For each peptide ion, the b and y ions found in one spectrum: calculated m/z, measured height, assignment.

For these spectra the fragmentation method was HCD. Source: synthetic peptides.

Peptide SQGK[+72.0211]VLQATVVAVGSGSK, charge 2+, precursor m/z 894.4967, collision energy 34
147.113 / 15 y1; 216.098 / 99 b2; 234.145 / 7 y2; 273.119 / 24 b3; 291.166 / 16 y3; 378.198 / 14 y4
435.220 / 100 y5; 473.235 / 76 b4; 534.288 / 54 y6; 572.304 / 23 b5; 605.325 / 76 y7; 685.388 / 6 b6
704.394 / 41 y8; 803.462 / 13 y9; 813.446 / 12 b7; 904.510 / 29 y10; 975.547 / 38 y11; 1103.605 / 27 y12
1183.668 / 7 b11; 1216.690 / 20 y13; 1315.758 / 5 y14

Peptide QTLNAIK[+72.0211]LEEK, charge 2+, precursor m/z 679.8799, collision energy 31
147.113 / 100 y1; 230.114 / 40 b2; 405.198 / 18 y3; 457.241 / 20 b4; 518.282 / 33 y4; 528.278 / 6 b5
615.851 / 2 y10++; 718.398 / 68 y5; 831.482 / 35 y6; 902.519 / 35 y7; 1016.562 / 42 y8; 1083.604 / 1 b9
1129.646 / 21 y9; 1212.647 / 4 b10; 1230.694 / 2 y10

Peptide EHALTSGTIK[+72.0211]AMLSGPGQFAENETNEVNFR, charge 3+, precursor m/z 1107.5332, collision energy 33
175.119 / 53 y1; 226.119 / 8 b4++; 267.109 / 39 b2; 322.187 / 17 y2; 338.146 / 53 b3; 436.230 / 73 y3
451.230 / 25 b4; 535.299 / 46 y4; 552.278 / 16 b5; 555.793 / 27 b10++; 591.312 / 33 b11++; 664.341 / 23 y5
778.384 / 34 y6; 797.379 / 41 b8; 876.403 / 29 y15++; 879.432 / 71 y7; 904.914 / 18 y16++; 910.463 / 42 b9
1008.474 / 48 y8; 1110.579 / 50 b10; 1122.517 / 82 y9; 1181.616 / 67 b11; 1251.560 / 82 y10; 1312.657 / 34 b12
1322.597 / 100 y11; 1425.741 / 25 b13; 1469.666 / 82 y12; 1512.773 / 17 b14; 1654.746 / 11 y14; 1751.798 / 24 y15
1808.820 / 19 y16; 1895.852 / 17 y17

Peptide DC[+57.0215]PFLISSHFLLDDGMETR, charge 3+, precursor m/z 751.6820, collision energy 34
175.119 / 57 y1; 276.065 / 64 b2; 276.167 / 54 y2; 405.209 / 41 y3; 520.186 / 10 b4; 593.271 / 78 y5
667.314 / 17 y11++; 708.298 / 49 y6; 710.830 / 9 y12++; 746.354 / 40 b6; 754.346 / 18 y13++; 810.888 / 19 y14++
823.325 / 63 y7; 867.430 / 38 y15++; 936.409 / 86 y8; 940.964 / 32 y16++; 989.491 / 64 y17++; 1049.493 / 100 y9
1196.562 / 87 y10; 1333.620 / 42 y11; 1420.653 / 30 y12; 1507.685 / 61 y13; 1620.769 / 21 y14

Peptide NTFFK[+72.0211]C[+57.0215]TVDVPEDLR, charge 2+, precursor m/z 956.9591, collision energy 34
175.119 / 29 y1; 216.098 / 28 b2; 288.203 / 100 y2; 363.166 / 28 b3; 403.230 / 8 y3; 510.235 / 7 b4
532.273 / 3 y4; 629.325 / 80 y5; 710.351 / 3 b5; 728.394 / 74 y6; 843.421 / 30 y7; 942.489 / 19 y8
1043.537 / 32 y9

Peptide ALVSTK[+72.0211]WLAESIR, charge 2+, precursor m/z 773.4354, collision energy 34
175.119 / 26 y1; 185.128 / 65 b2; 284.197 / 12 b3; 288.203 / 6 y2; 371.229 / 5 b4; 375.235 / 18 y3
504.278 / 18 y4; 537.801 / 3 y8++; 575.315 / 49 y5; 688.399 / 45 y6; 858.472 / 4 b7; 874.478 / 97 y7
1074.594 / 47 y8; 1175.642 / 34 y9; 1262.674 / 100 y10; 1361.742 / 24 y11